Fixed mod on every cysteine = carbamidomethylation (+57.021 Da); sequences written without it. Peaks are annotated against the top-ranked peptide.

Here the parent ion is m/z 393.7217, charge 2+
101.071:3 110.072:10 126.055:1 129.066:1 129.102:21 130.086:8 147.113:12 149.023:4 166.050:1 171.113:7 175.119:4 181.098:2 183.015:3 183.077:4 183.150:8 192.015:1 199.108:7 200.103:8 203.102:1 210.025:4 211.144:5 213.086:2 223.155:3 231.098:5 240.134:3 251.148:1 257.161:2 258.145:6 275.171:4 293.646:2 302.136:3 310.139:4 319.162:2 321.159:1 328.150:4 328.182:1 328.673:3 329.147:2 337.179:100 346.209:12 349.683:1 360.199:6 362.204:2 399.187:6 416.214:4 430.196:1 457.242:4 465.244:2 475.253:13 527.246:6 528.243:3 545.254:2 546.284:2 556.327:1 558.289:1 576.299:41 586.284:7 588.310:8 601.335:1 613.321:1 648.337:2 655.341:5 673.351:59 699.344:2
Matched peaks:
- 147.113: y1 +K
- 275.171: y2 +Q
- 346.209: y3 +A
- 475.253: y4 +E
- 576.299: y5 +T
- 673.351: y6 +P
- 337.179: y6(2+)
- 211.144: b2 +IP
- 129.102: y1-H2O
- 130.086: y1-NH3
- 257.161: y2-H2O
- 258.145: y2-NH3
- 457.242: y4-H2O
- 558.289: y5-H2O
- 655.341: y6-H2O
- 183.150: a2
- 171.113: PT-CO internal
- 181.098: PT-H2O internal
- 199.108: PT internal
- 200.103: AQ internal
- 203.102: TE-CO internal
- 213.086: TE-H2O internal
- 231.098: TE internal
- 302.136: TEA internal
- 310.139: PTE-H2O internal
- 328.150: PTE internal
- 329.147: EAQ internal
- 399.187: PTEA internal
- 430.196: TEAQ internal
- 527.246: PTEAQ internal
- 101.071: imm(Q)
Best match: IPTEAQK - 99%
PTMs: none; Theoretical neutral mass: 785.4283 Da; Error: +0.7 ppm; Intensity explained: 79%; Protein match: DNA-directed RNA polymerase subunit beta' (rpoC, Q2SU20); Position in protein: 1131-1137; Observed mass: 785.429 Da

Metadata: Species in the dataset: Homo sapiens and Burkholderia thailandensis. The study applies BONCAT labelling (azidonorleucine incorporated through an engineered methionyl-tRNA synthetase, then biotin click chemistry and streptavidin enrichment) to Burkholderia thailandensis. It profiles the bacterial proteome during infection of A549 human lung epithelial cells and compares it with bacterial monoculture in LB. Input lysates and enriched eluates were analysed, with three biological replicates per condition for the quantitative comparison. Recorded for this sample: extract: total lysate (input); fraction: gel band 9. Peptides were produced with trypsin as the protease. The data come from Q Exactive.